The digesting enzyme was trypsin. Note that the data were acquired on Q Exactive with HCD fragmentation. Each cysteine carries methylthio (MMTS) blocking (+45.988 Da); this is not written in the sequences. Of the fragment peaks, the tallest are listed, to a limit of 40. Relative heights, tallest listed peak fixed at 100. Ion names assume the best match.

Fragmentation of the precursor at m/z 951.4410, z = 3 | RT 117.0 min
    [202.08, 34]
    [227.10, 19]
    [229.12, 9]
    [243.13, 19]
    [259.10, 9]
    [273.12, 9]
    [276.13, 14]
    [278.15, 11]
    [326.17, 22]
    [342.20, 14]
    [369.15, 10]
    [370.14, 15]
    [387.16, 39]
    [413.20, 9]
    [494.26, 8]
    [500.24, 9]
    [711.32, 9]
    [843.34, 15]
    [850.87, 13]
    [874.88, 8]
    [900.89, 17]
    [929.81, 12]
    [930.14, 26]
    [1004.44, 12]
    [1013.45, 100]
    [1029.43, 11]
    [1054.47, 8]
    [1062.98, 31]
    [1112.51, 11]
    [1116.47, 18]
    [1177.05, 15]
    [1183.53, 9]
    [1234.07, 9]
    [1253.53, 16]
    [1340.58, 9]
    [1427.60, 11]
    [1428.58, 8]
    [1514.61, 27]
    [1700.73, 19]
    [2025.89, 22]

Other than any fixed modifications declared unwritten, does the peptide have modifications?
No, there is none to report.

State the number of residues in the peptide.
27 residues.

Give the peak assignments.
202.08 is b2, 227.10 is int PE, 229.12 is int EV, 243.13 is int IE, 259.10 is b3, 273.12 is int SGQ, 278.15 is y2, 326.17 is int VPE, 342.20 is int IEV, 369.15 is b4-H2O, 370.14 is b4-NH3, 387.16 is b4, 413.20 is int PEVS, 500.24 is b5, 711.32 is b7-NH3, 843.34 is y7, 850.87 is y16++, 1004.44 is y19-H2O++, 1013.45 is y19++, 1029.43 is y9, 1054.47 is y20-NH3++, 1062.98 is y20++, 1112.51 is y21++, 1116.47 is y10, 1177.05 is y22++, 1253.53 is y11, 1340.58 is y12, 1427.60 is y13, 1514.61 is y14, 1700.73 is y16, 2025.89 is y19

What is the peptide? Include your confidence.
NSGQIEVVPEVSVSSSHSSVSSCLEMK
Probability correct: 99%

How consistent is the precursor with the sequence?
The calculated m/z comes out at 951.4419, for an error of -0.9 ppm.

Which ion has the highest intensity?
m/z: 1013.45 | Ion: y19++ | Description: the last 19 residues (PEVSVSSSHSSVSSCLEMK), charge 2+

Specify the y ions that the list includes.
y2, y7, y9, y10, y11, y12, y13, y14, y16, y19, y20, y21 and y22.

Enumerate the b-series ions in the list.
b2, b3, b4 and b5.